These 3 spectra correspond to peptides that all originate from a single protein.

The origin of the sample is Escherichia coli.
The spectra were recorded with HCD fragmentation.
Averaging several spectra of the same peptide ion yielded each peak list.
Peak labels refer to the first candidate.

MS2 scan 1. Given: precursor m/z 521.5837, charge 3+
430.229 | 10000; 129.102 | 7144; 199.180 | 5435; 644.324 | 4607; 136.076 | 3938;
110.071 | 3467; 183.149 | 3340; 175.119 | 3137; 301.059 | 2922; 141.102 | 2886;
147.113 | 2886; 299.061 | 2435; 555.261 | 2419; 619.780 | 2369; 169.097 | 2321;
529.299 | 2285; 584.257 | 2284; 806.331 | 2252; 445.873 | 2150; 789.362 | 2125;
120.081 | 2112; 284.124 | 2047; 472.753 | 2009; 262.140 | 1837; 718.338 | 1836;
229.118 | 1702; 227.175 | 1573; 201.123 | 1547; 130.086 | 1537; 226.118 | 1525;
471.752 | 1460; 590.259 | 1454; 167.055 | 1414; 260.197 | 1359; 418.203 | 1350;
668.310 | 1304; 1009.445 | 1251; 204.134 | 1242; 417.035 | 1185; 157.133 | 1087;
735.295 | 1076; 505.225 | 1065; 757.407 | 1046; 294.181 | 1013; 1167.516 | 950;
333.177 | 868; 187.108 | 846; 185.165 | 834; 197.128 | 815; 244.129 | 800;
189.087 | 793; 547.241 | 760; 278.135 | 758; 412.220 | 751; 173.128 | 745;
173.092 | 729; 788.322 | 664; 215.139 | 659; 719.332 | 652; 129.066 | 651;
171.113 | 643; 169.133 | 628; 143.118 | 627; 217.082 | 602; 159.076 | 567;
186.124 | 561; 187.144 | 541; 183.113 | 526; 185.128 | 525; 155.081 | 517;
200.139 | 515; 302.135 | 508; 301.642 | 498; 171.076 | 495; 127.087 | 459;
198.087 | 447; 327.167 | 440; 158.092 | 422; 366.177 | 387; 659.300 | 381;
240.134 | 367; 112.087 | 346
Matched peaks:
147.11  y1
262.14  y2
333.18  y3
430.23  y4
529.30  y5
644.32  y6
757.41  y7
217.08  b2
173.09  b3++
547.24  b5
735.30  b7
806.33  b8
129.10  y1-H2O
130.09  y1-NH3
244.13  y2-H2O
412.22  y4-H2O
327.17  b3-H2O
788.32  b8-H2O
189.09  a2
284.12  internal PAD
Candidate: SEKDSMGAIDVPADK - 99%

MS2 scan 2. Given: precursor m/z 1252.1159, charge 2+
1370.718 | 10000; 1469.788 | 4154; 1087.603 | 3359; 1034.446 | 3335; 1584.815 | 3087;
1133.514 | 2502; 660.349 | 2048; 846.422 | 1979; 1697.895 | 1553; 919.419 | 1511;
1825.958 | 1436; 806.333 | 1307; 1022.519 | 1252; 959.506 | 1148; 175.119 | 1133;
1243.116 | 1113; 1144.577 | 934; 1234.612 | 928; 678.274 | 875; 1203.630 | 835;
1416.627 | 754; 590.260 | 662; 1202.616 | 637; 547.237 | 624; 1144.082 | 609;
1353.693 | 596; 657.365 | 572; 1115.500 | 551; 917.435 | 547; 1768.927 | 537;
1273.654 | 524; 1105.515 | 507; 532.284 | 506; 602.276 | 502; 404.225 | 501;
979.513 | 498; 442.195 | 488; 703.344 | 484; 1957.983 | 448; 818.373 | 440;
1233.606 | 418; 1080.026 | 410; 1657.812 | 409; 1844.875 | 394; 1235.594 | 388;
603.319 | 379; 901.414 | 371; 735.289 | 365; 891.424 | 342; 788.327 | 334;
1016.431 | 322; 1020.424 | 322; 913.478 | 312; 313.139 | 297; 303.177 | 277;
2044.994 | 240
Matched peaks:
175.12  y1
303.18  y2
404.23  y3
532.28  y4
603.32  y5
660.35  y6
846.42  y7
959.51  y8
1087.60  y9
1202.62  y10
1273.65  y11
1370.72  y12
1469.79  y13
1584.82  y14
1697.90  y15
1768.93  y16
1825.96  y17
913.48  y17++
1022.52  y19++
1080.03  y20++
1144.08  y21++
547.24  b5
678.27  b6
735.29  b7
806.33  b8
919.42  b9
1034.45  b10
1133.51  b11
1416.63  b14
1657.81  b16
1353.69  y12-NH3
442.20  b4-H2O
788.33  b8-H2O
901.41  b9-H2O
1016.43  b10-H2O
1115.50  b11-H2O
891.42  a9
1105.52  a11
1243.12  precursor-H2O++
1144.58  y21++ 13C
1203.63  y10 13C
Candidate: SEKDSMGAIDVPADKLWGAQTQR - 99%

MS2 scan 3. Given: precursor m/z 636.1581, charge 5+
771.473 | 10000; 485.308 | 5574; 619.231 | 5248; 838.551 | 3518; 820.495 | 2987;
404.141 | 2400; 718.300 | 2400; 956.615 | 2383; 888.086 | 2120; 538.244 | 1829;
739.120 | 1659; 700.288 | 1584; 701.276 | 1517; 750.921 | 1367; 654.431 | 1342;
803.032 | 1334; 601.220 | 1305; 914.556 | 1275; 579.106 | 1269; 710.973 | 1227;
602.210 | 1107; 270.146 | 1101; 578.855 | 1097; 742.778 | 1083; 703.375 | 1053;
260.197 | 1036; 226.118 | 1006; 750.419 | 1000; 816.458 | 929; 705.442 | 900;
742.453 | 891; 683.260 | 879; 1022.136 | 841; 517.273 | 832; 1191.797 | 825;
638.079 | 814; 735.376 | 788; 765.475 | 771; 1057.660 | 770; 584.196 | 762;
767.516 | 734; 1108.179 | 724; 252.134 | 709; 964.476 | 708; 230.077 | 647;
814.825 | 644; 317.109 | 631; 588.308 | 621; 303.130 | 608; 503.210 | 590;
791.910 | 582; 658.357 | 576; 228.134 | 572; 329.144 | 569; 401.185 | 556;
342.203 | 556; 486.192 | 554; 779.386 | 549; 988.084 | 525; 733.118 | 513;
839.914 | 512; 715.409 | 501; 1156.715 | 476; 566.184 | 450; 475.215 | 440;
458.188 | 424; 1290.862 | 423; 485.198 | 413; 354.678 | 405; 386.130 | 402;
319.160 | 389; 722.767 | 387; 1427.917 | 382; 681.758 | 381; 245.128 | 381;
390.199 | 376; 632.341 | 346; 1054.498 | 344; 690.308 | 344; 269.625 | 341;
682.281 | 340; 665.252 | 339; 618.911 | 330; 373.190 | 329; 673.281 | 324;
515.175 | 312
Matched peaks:
260.20  y2
485.31  y4
618.91  y10++
654.43  y11++
710.97  y12++
767.52  y13++
803.03  y14++
838.55  y15++
888.09  y16++
956.62  y17++
638.08  y17+++
1022.14  y18++
681.76  y18+++
1057.66  y19++
705.44  y19+++
1108.18  y20++
739.12  y20+++
1156.72  y21++
771.47  y21+++
820.50  y22+++
303.13  b3
619.23  b6
718.30  b7
486.19  b5-H2O
601.22  b6-H2O
602.21  b6-NH3
700.29  b7-H2O
701.28  b7-NH3
690.31  a7
226.12  internal PQ
230.08  internal ND
245.13  internal FP
252.13  internal PTA-H2O
270.15  internal PTA
317.11  internal SND
329.14  internal NDV
401.19  internal PTAM
404.14  internal SSND
538.24  internal PTAMH
Candidate: SQSSNDVFPTAMHVAALLALRKQLIPQLK - 99%

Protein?
Fumarate hydratase class II (fumC, P05042).

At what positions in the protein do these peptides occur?
SEKDSMGAIDVPADK (6-20), SEKDSMGAIDVPADKLWGAQTQR (6-28), SQSSNDVFPTAMHVAALLALRKQLIPQLK (137-165).

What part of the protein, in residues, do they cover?
52 of 467 residues, which is 11%.